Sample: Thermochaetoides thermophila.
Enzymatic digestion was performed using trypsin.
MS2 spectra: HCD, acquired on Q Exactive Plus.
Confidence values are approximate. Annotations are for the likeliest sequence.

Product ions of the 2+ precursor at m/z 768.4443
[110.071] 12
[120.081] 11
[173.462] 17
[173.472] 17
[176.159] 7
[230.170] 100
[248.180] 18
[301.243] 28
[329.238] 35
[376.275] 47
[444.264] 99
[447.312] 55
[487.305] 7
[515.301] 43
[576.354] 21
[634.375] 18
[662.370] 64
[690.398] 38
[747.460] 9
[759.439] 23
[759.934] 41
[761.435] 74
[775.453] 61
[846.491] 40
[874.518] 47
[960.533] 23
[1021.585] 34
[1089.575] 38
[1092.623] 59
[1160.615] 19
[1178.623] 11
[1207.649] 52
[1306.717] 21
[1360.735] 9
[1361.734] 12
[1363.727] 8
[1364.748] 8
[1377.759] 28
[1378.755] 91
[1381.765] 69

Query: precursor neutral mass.
1534.874 Da [(m/z − 1.00728) × 2].

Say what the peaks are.
120.081	immonium F
230.170	cleaved tag
301.243	a1
329.238	b1
376.275	y1
444.264	b2
447.312	y2
487.305	a3
515.301	b3
576.354	y3
634.375	a4
662.370	b4
690.398	y4
747.460	a5
759.439	prec-18(2+)
759.934	prec-17(2+)
761.435	y5
775.453	b5
846.491	b6
874.518	y6
960.533	b7
1021.585	y7
1089.575	b8
1092.623	y8
1160.615	b9
1207.649	y9

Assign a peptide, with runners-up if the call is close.
(tmt)-VDAFLANEAK(tmt)
Match confidence: 99%